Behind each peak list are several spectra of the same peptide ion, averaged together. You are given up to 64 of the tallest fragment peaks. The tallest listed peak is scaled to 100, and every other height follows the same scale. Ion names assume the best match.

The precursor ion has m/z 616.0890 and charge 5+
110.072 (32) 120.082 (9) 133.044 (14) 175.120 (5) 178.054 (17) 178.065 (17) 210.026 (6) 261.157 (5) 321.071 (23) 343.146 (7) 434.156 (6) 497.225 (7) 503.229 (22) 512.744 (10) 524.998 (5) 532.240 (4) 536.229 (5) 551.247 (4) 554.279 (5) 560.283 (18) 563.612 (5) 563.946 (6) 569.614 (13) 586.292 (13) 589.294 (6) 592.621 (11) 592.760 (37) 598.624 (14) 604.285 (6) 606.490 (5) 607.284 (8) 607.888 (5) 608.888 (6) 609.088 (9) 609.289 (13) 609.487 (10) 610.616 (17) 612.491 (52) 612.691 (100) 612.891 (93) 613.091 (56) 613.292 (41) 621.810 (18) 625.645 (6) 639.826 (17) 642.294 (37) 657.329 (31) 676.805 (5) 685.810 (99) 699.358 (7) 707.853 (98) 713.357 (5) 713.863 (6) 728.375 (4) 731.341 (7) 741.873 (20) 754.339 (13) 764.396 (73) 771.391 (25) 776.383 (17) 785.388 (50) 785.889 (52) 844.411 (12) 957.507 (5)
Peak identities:
* 175.120 = y1 +R
* 536.229 = y5
* 512.744 = y10(2+)
* 592.760 = y11(2+) +C(cam)
* 642.294 = y12(2+) +V
* 685.810 = y13(2+) +S
* 754.339 = y14(2+) +H
* 503.229 = y14(3+)
* 532.240 = y15(3+) +S
* 551.247 = y16(3+) +G
* 639.826 = b12(2+)
* 713.357 = b13(2+) +F
* 741.873 = b14(2+) +G
* 785.388 = b15(2+) +S
* 569.614 = b16(3+) +H
* 598.624 = b17(3+) +S
* 676.805 = y13-H2O(2+)
* 776.383 = b15-H2O(2+)
* 612.491 = p-H2O(5+)
* 612.691 = p-NH3(5+)
* 110.072 = immonium H
* 120.082 = immonium F
* 133.044 = immonium C(cam)
* 612.891 = p-NH3(5+) 13C
* 613.091 = p-NH3(5+) 13C2
* 613.292 = p-NH3(5+) 13C3
* 713.863 = b13(2+) 13C
* 785.889 = b15(2+) 13C
Interpretation: RGISC(cam)YRGLTGGFGSHSVC(cam)GGFRAGSC(cam)GR
Certainty: 90%
PTMs: carbamidomethylation on C5, carbamidomethylation on C19 and carbamidomethylation on C27; Elemental formula: C126H198N46O39S3; Monoisotopic mass: 3075.4086 Da; Share of listed intensity explained: 61%; Backbone bonds with an ion: 10 of 28; Residues whose order the peaks leave open: R1-G12, G20-A24, G25-G28

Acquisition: Origin (species): Homo sapiens. Method used for fragmentation: HCD.